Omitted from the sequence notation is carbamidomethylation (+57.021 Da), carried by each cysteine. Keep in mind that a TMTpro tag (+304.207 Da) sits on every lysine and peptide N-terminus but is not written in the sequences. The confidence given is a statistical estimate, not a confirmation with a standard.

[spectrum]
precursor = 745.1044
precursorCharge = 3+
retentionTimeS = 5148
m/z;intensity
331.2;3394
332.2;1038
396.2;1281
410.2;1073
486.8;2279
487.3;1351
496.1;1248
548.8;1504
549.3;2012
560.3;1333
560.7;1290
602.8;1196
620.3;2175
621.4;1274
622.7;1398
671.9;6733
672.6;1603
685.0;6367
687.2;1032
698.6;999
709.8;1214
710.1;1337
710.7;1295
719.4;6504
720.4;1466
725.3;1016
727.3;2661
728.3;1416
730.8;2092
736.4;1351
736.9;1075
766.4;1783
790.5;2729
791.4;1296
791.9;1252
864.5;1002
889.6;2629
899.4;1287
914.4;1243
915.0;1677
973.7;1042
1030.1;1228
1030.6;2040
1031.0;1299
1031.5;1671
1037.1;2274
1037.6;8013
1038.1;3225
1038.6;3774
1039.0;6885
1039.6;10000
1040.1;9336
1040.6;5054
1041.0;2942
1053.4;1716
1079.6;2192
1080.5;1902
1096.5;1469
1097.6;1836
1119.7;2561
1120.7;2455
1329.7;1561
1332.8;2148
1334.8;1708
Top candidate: TTIVAVTFPGGVVLAGDRR, high
PTMs: only the fixed ones
Theoretical neutral mass: 2232.2915 Da
Precursor error: -0.1 ppm
Explained intensity: 22%
Cleavages seen: 9 of 18
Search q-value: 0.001
Taxon: Streptomyces formicae
Precursor neutral mass: 2232.291 Da
Specificity: one end was not made by the enzyme
Order not fixed by the main ion series: T7-F8, P9-D17
Labelled peaks:
331.2: y2
1096.5: y11
548.8: y11(2+)
864.5: y17(2+)
915.0: y18(2+)
620.3: b3
719.4: b4
790.5: b5
889.6: b6
1030.6: b18(2+)
1079.6: y11-NH3
1119.7: b8-H2O
720.4: b4 13C
791.4: b5 13C
1080.5: y11-NH3 13C

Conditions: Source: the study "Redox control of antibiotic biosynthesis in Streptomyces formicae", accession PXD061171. This one is from Streptomyces formicae. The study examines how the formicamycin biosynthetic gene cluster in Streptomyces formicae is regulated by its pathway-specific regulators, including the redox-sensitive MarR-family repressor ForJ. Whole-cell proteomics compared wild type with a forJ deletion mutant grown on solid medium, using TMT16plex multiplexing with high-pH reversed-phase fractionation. Protease used: trypsin. Measured on Orbitrap Eclipse (CID). Fragment tolerance: 0.5 m/z.